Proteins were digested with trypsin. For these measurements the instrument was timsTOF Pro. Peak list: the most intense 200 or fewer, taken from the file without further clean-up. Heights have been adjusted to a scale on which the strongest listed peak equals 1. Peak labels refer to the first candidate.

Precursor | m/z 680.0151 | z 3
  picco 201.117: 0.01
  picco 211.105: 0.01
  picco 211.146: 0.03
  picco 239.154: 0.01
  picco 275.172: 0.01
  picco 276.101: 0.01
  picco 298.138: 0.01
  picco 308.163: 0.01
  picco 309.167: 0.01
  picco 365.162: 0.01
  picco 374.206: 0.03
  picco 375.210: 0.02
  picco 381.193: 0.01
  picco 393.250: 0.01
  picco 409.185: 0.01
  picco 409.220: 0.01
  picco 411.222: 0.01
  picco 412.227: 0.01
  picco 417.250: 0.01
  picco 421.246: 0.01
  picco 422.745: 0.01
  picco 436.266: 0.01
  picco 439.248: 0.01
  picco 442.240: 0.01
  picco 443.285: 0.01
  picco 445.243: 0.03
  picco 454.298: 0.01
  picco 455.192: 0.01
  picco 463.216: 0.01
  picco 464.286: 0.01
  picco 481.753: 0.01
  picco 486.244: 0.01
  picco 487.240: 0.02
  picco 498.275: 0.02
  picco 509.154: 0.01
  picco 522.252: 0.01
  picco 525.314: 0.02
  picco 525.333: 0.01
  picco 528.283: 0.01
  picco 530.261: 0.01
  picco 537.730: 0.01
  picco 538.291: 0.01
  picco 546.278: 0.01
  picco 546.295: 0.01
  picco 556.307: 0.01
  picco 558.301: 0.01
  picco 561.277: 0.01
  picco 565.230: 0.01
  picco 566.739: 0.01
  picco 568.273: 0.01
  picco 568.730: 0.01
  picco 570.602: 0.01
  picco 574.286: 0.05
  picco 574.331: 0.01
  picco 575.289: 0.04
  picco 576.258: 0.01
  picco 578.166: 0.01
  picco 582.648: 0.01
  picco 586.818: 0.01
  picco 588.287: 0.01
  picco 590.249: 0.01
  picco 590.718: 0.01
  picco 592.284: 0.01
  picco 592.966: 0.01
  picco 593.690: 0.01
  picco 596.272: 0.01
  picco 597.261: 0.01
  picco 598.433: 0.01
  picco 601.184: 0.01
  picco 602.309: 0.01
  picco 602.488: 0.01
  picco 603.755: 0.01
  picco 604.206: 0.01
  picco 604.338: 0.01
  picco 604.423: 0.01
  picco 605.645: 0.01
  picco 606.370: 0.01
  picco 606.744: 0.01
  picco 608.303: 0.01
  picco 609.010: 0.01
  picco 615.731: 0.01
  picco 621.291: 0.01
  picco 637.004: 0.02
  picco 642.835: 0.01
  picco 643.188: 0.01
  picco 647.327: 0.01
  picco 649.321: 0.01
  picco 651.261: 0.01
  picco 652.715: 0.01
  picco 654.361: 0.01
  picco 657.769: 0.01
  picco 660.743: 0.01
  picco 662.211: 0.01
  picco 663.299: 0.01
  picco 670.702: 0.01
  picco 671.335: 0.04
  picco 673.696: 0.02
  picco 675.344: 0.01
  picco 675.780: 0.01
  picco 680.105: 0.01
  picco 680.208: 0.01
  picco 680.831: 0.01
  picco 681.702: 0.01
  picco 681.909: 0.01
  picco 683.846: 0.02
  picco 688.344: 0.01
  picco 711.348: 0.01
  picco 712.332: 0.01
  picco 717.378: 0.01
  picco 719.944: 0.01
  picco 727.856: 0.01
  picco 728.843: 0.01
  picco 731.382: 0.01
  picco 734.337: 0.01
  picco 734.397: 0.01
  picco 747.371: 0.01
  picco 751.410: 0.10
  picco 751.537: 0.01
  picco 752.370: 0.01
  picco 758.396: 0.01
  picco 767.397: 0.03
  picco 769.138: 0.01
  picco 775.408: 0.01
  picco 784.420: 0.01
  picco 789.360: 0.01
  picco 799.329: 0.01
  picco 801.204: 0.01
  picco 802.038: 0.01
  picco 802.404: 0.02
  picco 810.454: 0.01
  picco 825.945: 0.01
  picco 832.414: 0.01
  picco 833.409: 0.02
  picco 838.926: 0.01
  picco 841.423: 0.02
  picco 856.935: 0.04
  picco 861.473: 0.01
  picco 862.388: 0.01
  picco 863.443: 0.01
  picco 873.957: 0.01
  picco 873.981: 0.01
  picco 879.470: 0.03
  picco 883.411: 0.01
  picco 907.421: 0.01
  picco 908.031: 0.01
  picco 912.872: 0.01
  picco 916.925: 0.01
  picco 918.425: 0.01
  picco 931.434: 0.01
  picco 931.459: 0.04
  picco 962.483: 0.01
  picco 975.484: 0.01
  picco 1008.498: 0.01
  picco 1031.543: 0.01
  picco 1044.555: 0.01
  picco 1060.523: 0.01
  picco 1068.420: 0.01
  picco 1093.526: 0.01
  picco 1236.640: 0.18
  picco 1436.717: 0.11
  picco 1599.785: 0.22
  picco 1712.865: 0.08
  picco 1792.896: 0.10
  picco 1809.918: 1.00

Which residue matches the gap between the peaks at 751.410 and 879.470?
Peak-to-peak difference 128.060; matches glutamine (Q), residue mass 128.059.

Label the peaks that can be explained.
1809.918	y15+
1599.785	y13+
1236.640	y10+
1436.717	y12+
751.410	y6+
1792.896	y15-NH3+
1712.865	y14+
574.286	internal-PLYAE
856.935	y14++
879.470	y7+
211.146	internal-PL
445.243	internal-PLYA
374.206	internal-PLY
525.314	y4+
637.004	y16+++
802.404	b7+
1008.498	y8-H2O+
712.332	internal-PIM[Oxidation]QPE
308.163	b3-H2O+
275.172	y2+
421.246	b4-H2O+
411.222	internal-AEPI
298.138	internal-AEP
211.105	b2-H2O+
276.101	internal-M[Oxidation]Q
654.361	y5+
309.167	b3-H2O+ M+1

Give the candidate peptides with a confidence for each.
- EVPLYAEPIM[Oxidation]QPEHLQK (prob. 0.99)